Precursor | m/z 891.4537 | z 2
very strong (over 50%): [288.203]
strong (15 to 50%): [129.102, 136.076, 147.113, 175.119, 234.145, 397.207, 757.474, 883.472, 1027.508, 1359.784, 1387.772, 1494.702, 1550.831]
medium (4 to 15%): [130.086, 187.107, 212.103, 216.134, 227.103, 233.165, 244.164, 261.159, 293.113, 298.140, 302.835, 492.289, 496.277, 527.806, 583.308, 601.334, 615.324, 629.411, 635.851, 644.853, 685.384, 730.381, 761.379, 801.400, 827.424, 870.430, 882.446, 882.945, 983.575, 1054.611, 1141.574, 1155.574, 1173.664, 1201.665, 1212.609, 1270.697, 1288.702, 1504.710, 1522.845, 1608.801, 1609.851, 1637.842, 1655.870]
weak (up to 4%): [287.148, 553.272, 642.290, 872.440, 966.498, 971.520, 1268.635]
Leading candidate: FIYEAWQGVERDLR, very likely
Chemical formula: C82H120N22O23; Calculated mass: 1780.8897 Da; Matched intensity: 32%; Backbone bonds with an ion: 4 of 13; Species: Mus musculus; Measured neutral mass: 1780.893 Da; Order not fixed by the main ion series: F1-I2, Y3-E4, A5-D12
Assigned peaks: y2 288.203, b12 1494.702, imm. Y 136.076, y1 175.119, a2 233.165, precursor-NH3++ 882.945, b2 261.159, y7-NH3 827.424, y9-NH3 1141.574, y10++ 615.324, precursor-H2O++ 882.446, y12++ 761.379, y10-NH3 1212.609, y12-NH3 1504.710, b4 553.272

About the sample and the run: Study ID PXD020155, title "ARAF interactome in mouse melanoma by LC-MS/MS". The sample originates from Mus musculus. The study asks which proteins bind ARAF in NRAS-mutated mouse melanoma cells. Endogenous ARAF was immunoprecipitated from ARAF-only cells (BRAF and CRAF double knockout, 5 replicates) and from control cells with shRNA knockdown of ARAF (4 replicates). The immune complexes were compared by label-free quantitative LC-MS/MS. Experimental condition: strain: NRAS-mutated mouse melanoma cells; material: cultured melanoma cells; medium: HAM F-12 with 10% fetal bovine serum; extract: anti-ARAF immunoprecipitation, on-bead tryptic digest. The proteins underwent trypsin digestion. Fragmentation: HCD; instrument: Q Exactive HF-X.